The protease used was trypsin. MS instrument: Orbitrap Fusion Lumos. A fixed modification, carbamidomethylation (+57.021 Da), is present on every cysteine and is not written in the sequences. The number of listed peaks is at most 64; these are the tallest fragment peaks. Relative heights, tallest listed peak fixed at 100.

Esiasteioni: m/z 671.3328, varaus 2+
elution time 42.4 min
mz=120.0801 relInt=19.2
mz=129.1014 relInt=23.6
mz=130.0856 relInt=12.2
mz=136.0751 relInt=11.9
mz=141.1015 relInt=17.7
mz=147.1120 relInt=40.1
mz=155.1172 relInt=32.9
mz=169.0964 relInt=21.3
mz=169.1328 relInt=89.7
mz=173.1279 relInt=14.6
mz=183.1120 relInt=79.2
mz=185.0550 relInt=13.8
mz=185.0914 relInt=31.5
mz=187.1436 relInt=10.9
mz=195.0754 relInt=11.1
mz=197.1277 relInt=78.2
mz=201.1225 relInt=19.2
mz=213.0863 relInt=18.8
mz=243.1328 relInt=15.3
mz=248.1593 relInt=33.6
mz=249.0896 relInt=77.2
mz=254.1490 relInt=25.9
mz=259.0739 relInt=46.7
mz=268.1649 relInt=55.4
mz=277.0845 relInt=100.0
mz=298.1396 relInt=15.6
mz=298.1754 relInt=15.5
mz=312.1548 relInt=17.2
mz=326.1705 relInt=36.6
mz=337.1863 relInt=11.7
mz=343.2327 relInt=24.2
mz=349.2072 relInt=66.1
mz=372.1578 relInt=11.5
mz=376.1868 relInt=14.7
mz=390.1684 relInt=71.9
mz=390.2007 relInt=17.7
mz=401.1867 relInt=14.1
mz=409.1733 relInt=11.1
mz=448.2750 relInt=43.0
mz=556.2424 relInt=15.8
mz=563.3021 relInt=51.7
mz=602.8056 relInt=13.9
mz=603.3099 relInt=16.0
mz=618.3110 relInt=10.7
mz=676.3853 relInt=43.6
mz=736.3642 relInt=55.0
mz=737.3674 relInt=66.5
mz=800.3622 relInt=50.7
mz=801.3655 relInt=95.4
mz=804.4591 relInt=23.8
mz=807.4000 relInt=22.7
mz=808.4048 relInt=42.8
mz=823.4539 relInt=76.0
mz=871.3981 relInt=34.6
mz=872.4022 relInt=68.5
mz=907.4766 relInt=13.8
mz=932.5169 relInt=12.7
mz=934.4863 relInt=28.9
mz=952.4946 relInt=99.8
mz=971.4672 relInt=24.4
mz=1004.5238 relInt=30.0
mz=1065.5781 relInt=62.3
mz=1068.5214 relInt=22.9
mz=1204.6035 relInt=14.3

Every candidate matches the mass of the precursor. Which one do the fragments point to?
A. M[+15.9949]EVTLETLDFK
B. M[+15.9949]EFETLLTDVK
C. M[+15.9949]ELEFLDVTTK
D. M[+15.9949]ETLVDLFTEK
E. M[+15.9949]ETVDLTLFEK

C

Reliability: confident
Fragment ions: 120.0801 is immonium F | 129.1014 is y1-H2O | 130.0856 is y1-NH3 | 147.1120 is y1 | 213.0863 is b2-CH4SO | 248.1593 is y2 | 249.0896 is a2 | 259.0739 is b2-H2O | 277.0845 is b2 | 326.1705 is b3-CH4SO | 349.2072 is y3 | 372.1578 is b3-H2O | 376.1868 is FLD internal | 390.1684 is b3 | 390.2007 is LEF internal | 448.2750 is y4 | 563.3021 is y5 | 676.3853 is y6 | 823.4539 is y7 | 934.4863 is y8-H2O | 952.4946 is y8 | 1065.5781 is y9
Another precursor seems to contribute: LSAPVAPFFM[+15.9949]DK (2+, m/z 669.84): 201.1225 is b2 | 409.1733 is y3 | 556.2424 is y4 | 800.3622 is y6 | 871.3981 is y7